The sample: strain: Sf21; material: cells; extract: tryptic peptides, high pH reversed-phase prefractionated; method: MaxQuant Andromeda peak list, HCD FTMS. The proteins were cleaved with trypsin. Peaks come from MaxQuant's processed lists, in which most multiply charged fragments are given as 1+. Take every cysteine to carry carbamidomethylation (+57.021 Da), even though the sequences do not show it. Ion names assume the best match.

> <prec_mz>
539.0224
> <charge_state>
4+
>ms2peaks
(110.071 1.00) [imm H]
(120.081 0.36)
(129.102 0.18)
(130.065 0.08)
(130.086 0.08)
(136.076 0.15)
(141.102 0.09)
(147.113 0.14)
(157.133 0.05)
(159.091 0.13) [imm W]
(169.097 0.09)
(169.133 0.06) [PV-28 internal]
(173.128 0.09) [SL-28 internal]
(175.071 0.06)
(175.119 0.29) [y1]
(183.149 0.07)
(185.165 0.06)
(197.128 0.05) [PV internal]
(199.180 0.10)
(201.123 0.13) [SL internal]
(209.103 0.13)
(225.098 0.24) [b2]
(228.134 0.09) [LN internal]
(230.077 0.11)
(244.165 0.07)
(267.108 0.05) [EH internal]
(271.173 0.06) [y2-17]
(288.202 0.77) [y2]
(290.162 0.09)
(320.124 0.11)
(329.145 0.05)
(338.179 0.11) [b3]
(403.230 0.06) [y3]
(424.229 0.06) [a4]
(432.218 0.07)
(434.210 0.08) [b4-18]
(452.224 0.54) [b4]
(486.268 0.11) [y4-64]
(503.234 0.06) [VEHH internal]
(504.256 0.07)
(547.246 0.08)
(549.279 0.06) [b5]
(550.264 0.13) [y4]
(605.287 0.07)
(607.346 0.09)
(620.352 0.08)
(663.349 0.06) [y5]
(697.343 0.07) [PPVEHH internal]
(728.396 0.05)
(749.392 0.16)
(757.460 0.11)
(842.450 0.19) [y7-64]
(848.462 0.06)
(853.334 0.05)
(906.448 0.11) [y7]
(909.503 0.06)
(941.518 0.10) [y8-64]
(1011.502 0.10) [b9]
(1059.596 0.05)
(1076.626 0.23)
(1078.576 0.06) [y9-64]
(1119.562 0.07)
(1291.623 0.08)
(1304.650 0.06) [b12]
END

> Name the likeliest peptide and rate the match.
  HSLNPPVEHHVGWIM[+15.9949]DIR	99%

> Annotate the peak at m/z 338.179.
At m/z 338.179: b3, corresponding to the first 3 residues (HSL), charge 1+.